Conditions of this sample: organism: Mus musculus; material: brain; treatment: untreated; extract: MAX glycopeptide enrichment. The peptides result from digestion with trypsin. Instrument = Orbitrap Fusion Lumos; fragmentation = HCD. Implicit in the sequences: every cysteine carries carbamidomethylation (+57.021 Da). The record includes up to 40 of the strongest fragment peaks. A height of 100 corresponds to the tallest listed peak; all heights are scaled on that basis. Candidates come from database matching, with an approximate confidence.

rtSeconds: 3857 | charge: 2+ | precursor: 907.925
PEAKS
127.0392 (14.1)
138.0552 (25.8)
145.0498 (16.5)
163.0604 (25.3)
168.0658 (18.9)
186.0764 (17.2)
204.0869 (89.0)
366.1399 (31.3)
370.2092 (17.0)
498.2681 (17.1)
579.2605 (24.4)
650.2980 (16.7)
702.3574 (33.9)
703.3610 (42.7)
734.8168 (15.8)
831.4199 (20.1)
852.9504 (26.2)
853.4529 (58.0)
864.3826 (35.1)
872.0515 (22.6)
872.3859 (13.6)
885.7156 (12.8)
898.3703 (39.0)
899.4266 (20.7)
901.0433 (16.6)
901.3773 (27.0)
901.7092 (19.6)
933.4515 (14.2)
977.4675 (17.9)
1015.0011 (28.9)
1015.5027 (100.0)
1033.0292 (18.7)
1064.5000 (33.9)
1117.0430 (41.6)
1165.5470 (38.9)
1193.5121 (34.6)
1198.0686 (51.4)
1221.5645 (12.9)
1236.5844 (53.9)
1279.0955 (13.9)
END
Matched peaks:
* 864.38 = y6
* 977.47 = y7
* 1064.50 = y8
* 1165.55 = y9
* 1236.58 = y10
* 579.26 = b5
* 650.30 = b6
* 933.45 = b9-H2O
Shortlist:
- TGCFIATSICCQQLR [highly likely]
Elemental formula: C74H123N23O24S3; Cleavages seen: 5 of 14; Order taken from the database: T1-I5, C10-R15